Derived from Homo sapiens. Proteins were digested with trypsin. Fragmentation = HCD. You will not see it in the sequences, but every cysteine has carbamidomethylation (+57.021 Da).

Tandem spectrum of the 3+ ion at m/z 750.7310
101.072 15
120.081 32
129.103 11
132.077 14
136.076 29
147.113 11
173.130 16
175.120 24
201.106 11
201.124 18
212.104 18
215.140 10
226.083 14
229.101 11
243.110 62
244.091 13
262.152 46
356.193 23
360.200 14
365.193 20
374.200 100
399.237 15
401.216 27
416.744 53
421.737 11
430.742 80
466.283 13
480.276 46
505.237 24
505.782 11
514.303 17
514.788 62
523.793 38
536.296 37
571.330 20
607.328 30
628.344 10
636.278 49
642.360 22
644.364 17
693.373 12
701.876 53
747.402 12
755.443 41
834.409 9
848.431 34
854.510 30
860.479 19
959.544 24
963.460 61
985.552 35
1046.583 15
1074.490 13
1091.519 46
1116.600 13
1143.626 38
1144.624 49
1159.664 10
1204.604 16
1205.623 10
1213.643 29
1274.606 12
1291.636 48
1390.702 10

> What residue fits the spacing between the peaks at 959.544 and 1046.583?
They sit 87.039 apart, and that matches serine (S) (residue mass 87.032).

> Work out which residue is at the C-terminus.
R, that is, arginine.

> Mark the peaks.
* 101.07 = imm(Q)
* 173.13 = internal SL-CO
* 175.12 = y1
* 201.12 = internal SL
* 212.10 = internal PN
* 215.14 = a2
* 262.15 = y2
* 365.19 = b6-H2O++
* 374.20 = b6++
* 399.24 = b3
* 421.74 = b7-H2O++
* 430.74 = b7++
* 480.28 = b8++
* 505.24 = y4
* 514.79 = b9-H2O++
* 523.79 = b9++
* 536.30 = b4
* 571.33 = b10-H2O++
* 636.28 = y5
* 644.36 = b11++
* 701.88 = b12++
* 848.43 = y7
* 860.48 = b7
* 959.54 = b8
* 963.46 = y8
* 1046.58 = b9
* 1074.49 = y9-NH3
* 1091.52 = y9
* 1159.66 = b10
* 1204.60 = y10
* 1274.61 = y11-NH3
* 1291.64 = y11
* 1390.70 = y12

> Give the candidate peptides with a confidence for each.
- ELRHPNIVSLQDVLMQDSR | 0.99

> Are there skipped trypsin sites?
1; cleavage was missed after R3.

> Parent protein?
Cyclin-dependent kinase 1 (CDK1, P06493), residues 57 to 75.